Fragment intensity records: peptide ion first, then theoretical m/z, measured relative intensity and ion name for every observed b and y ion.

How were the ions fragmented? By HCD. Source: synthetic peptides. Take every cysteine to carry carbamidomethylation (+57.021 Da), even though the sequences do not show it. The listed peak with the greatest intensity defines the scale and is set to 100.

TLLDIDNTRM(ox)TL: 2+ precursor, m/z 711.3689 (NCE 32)
1207.599 | 35% <y10>;
1189.588 | 4% <b10>;
1094.515 | 47% <y9>;
1042.553 | 2% <b9>;
979.488 | 26% <y8>;
866.404 | 46% <y7>;
751.377 | 19% <y6>;
637.334 | 7% <y5>;
604.303 | 1% <y10(2+)>;
595.298 | 2% <b10(2+)>;
556.334 | 2% <b5>;
536.286 | 6% <y4>;
490.247 | 2% <y8(2+)>;
443.250 | 25% <b4>;
380.185 | 2% <y3>;
328.223 | 9% <b3>;
233.150 | 3% <y2>;
215.139 | 100% <b2>;
132.102 | 1% <y1>

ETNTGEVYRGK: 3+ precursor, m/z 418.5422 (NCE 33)
909.479 | 8% <y8>;
808.431 | 49% <y7>;
751.410 | 21% <y6>;
622.367 | 83% <y5>;
562.788 | 2% <y10(2+)>;
523.299 | 100% <y4>;
512.265 | 5% <y9(2+)>;
455.243 | 22% <y8(2+)>;
404.719 | 35% <y7(2+)>;
376.208 | 8% <y6(2+)>;
360.235 | 18% <y3>;
311.687 | 22% <y5(2+)>;
262.153 | 10% <y4(2+)>;
231.098 | 3% <b2>;
204.134 | 7% <y2>;
147.113 | 6% <y1>

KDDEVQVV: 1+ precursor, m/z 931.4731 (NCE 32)
814.394 | 73% <b7>;
715.326 | 100% <b6>;
587.267 | 80% <b5>;
488.199 | 48% <b4>;
359.156 | 37% <b3>;
244.129 | 33% <b2>

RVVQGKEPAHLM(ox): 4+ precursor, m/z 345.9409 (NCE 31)
713.329 | 6% <y6>;
668.420 | 1% <b6>;
584.286 | 17% <y5>;
551.809 | 6% <b10(2+)>;
540.325 | 4% <b5>;
487.233 | 4% <y4>;
483.280 | 6% <b9(2+)>;
449.726 | 2% <y8(2+)>;
447.761 | 2% <b8(2+)>;
416.196 | 8% <y3>;
399.235 | 8% <b7(2+)>;
357.168 | 3% <y6(2+)>;
355.245 | 26% <b3>;
279.137 | 9% <y2>;
256.177 | 100% <b2>;
166.053 | 13% <y1>

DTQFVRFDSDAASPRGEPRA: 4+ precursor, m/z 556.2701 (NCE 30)
738.347 | 5% <y14(2+)>;
703.015 | 2% <y19(3+)>;
669.333 | 88% <y18(3+)>;
664.813 | 3% <y13(2+)>;
626.647 | 100% <y17(3+)>;
607.300 | 16% <y12(2+)>;
577.624 | 34% <y16(3+)>;
563.784 | 6% <y11(2+)>;
544.601 | 18% <y15(3+)>;
506.270 | 23% <y10(2+)>;
492.209 | 2% <b4>;
470.752 | 7% <y9(2+)>;
435.233 | 3% <y8(2+)>;
391.717 | 1% <y7(2+)>;
345.140 | 4% <b3>;
343.209 | 21% <y3>;
217.082 | 10% <b2>

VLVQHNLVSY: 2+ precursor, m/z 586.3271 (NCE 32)
959.495 | 8% <y8>;
903.541 | 29% <b8>;
804.473 | 84% <b7>;
732.367 | 6% <y6>;
691.389 | 66% <b6>;
577.346 | 14% <b5>;
495.790 | 2% <b9(2+)>;
402.740 | 10% <b7(2+)>;
346.198 | 9% <b6(2+)>;
312.228 | 3% <b3>;
269.113 | 100% <y2>;
213.160 | 34% <b2>;
182.081 | 86% <y1>